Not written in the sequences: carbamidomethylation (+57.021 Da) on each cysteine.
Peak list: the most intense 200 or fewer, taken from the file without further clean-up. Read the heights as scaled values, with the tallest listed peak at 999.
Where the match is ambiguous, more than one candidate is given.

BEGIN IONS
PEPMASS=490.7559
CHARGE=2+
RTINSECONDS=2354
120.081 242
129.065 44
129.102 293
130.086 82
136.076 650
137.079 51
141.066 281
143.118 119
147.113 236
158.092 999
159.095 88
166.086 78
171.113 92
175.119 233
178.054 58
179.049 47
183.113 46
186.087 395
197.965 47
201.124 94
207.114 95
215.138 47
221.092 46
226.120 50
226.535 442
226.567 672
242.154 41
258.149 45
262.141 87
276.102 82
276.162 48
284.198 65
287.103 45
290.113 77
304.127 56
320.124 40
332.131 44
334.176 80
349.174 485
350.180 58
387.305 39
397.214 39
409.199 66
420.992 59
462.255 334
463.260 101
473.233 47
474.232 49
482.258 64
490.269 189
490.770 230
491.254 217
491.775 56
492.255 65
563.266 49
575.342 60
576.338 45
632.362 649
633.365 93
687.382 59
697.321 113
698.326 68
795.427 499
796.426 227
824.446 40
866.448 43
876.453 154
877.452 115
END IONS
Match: NAYGIISDK
Probability: 99%
Mods: none
Chemical formula: C43H69N11O15
Precursor error: -0.2 ppm
Share of listed intensity explained: 56%
Backbone bonds with an ion: 7 of 8
Source protein: cysteine-S-conjugate beta-lyase (CBS1_09430, A0AAE5XCT8)
Location: 242-250
Measured neutral mass: 979.497 Da
Peptide ends: one end was not made by the enzyme
Peak identities:
mz,ion
158.09,a2
136.08,imm. Y
632.36,y6
795.43,y7
349.17,y3
186.09,b2
462.26,y4
129.10,y1-H2O
147.11,y1
796.43,y7 M+1
143.12,internal GI-CO
463.26,y4 M+1
201.12,internal IS
633.37,y6 M+1
171.11,internal GI
159.10,a2 M+1
262.14,y2
130.09,y1-NH3
334.18,internal YGI
284.20,internal GII
575.34,y5
350.18,y3 M+1
137.08,imm. Y M+1
183.11,internal IS-H2O
221.09,internal YG

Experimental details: The sample was sourced from Fervidobacterium changbaicum. Experimental condition: strain: CBS-1; genome: CP026721. The digest was prepared with trypsin. The instrument in this experiment was Orbitrap Exploris 480.